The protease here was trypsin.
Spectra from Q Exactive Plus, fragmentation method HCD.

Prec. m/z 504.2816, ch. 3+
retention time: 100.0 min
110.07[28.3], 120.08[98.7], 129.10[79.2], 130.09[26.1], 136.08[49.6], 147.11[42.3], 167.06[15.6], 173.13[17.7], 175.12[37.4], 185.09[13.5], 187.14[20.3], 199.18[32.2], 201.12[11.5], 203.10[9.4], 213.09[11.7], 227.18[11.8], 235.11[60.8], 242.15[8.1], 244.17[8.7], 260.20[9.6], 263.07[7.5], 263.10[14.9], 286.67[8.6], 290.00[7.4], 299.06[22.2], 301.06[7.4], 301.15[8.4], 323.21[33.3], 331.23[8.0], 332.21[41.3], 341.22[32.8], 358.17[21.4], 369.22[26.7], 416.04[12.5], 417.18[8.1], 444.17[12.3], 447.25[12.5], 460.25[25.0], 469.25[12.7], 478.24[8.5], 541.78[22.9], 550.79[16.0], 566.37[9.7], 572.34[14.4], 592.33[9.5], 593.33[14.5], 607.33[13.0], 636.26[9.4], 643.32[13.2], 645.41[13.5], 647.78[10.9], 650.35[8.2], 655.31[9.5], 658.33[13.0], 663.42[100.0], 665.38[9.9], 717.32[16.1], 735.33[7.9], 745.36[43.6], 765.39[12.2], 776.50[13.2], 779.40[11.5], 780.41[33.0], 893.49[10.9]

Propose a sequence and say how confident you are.
  ETFGSNVIPPKPPK [near certain]

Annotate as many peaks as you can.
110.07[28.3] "?", 120.08[98.7] "imm(F)", 129.10[79.2] "y1-H2O", 130.09[26.1] "y1-NH3", 136.08[49.6] "?", 147.11[42.3] "y1", 167.06[15.6] "?", 173.13[17.7] "?", 175.12[37.4] "?", 185.09[13.5] "?", 187.14[20.3] "?", 199.18[32.2] "?", 201.12[11.5] "?", 203.10[9.4] "a2", 213.09[11.7] "b2-H2O", 227.18[11.8] "?", 235.11[60.8] "?", 242.15[8.1] "?", 244.17[8.7] "y2", 260.20[9.6] "?", 263.07[7.5] "?", 263.10[14.9] "?", 286.67[8.6] "?", 290.00[7.4] "?", 299.06[22.2] "?", 301.06[7.4] "?", 301.15[8.4] "int. SNV", 323.21[33.3] "y3-H2O", 331.23[8.0] "?", 332.21[41.3] "y6++", 341.22[32.8] "y3", 358.17[21.4] "int. GSNV", 369.22[26.7] "?", 416.04[12.5] "?", 417.18[8.1] "b4-H2O", 444.17[12.3] "?", 447.25[12.5] "?", 460.25[25.0] "?", 469.25[12.7] "?", 478.24[8.5] "?", 541.78[22.9] "?", 550.79[16.0] "?", 566.37[9.7] "y5", 572.34[14.4] "?", 592.33[9.5] "?", 593.33[14.5] "?", 607.33[13.0] "?", 636.26[9.4] "b6", 643.32[13.2] "?", 645.41[13.5] "?", 647.78[10.9] "?", 650.35[8.2] "?", 655.31[9.5] "?", 658.33[13.0] "?", 663.42[100.0] "y6", 665.38[9.9] "?", 717.32[16.1] "b7-H2O", 735.33[7.9] "b7", 745.36[43.6] "?", 765.39[12.2] "?", 776.50[13.2] "y7", 779.40[11.5] "?", 780.41[33.0] "?", 893.49[10.9] "?"

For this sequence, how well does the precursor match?
Against the calculated m/z of 504.2803, the error is +2.5 ppm.

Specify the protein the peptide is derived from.
Calcium-transporting ATPase (PMCA, Q59DP9), residues 66 to 79; number of other genes with the same peptide: 1.

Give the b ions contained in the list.
b6 and b7.

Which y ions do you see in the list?
y1, y2, y3, y5, y6 and y7.